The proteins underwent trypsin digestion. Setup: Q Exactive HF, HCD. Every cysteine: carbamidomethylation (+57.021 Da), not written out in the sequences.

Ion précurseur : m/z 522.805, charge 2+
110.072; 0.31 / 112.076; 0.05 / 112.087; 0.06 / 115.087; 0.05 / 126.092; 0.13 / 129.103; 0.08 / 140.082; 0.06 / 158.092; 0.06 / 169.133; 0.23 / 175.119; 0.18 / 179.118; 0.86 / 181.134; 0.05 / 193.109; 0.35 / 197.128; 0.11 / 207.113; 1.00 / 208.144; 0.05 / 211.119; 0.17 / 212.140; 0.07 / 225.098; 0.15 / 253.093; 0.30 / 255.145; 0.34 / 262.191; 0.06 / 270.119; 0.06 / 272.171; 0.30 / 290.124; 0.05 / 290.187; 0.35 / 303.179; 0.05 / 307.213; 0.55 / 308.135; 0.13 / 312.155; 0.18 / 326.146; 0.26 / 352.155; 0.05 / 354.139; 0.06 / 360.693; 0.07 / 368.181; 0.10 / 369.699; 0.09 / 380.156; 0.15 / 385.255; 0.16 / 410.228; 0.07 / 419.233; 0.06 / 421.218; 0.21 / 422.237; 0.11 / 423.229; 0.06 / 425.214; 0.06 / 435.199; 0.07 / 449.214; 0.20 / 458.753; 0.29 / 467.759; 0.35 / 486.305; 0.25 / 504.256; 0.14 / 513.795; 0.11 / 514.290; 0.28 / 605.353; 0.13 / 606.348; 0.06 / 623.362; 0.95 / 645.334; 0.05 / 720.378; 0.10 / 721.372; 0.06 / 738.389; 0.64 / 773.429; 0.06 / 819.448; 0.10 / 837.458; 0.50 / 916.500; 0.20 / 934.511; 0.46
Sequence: KPDRYLPR
Assignment confidence: 90%
Close rivals: none
Modified residues: none
Theoretical neutral mass: 1043.5876 Da
Backbone bonds with an ion: 5 of 7
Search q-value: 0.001
Taxon: Arabidopsis thaliana
Labelled peaks:
110.072; 0.31 ? / 112.076; 0.05 ? / 112.087; 0.06 imm. R-NH3 / 115.087; 0.05 ? / 126.092; 0.13 ? / 129.103; 0.08 ? / 140.082; 0.06 ? / 158.092; 0.06 y1-NH3+ / 169.133; 0.23 ? / 175.119; 0.18 y1+ / 179.118; 0.86 ? / 181.134; 0.05 ? / 193.109; 0.35 ? / 197.128; 0.11 ? / 207.113; 1.00 ? / 208.144; 0.05 b2-H2O+ / 211.119; 0.17 ? / 212.140; 0.07 ? / 225.098; 0.15 ? / 253.093; 0.30 ? / 255.145; 0.34 y2-NH3+ / 262.191; 0.06 ? / 270.119; 0.06 ? / 272.171; 0.30 y2+ / 290.124; 0.05 ? / 290.187; 0.35 ? / 303.179; 0.05 ? / 307.213; 0.55 ? / 308.135; 0.13 ? / 312.155; 0.18 ? / 326.146; 0.26 ? / 352.155; 0.05 ? / 354.139; 0.06 ? / 360.693; 0.07 ? / 368.181; 0.10 ? / 369.699; 0.09 ? / 380.156; 0.15 ? / 385.255; 0.16 y3+ / 410.228; 0.07 y6++ / 419.233; 0.06 ? / 421.218; 0.21 ? / 422.237; 0.11 ? / 423.229; 0.06 ? / 425.214; 0.06 ? / 435.199; 0.07 ? / 449.214; 0.20 ? / 458.753; 0.29 y7++ / 467.759; 0.35 ? / 486.305; 0.25 ? / 504.256; 0.14 ? / 513.795; 0.11 prec-H2O++ / 514.290; 0.28 prec-NH3++ / 605.353; 0.13 ? / 606.348; 0.06 ? / 623.362; 0.95 ? / 645.334; 0.05 ? / 720.378; 0.10 ? / 721.372; 0.06 ? / 738.389; 0.64 ? / 773.429; 0.06 b6+ / 819.448; 0.10 y6+ / 837.458; 0.50 ? / 916.500; 0.20 y7+ / 934.511; 0.46 ?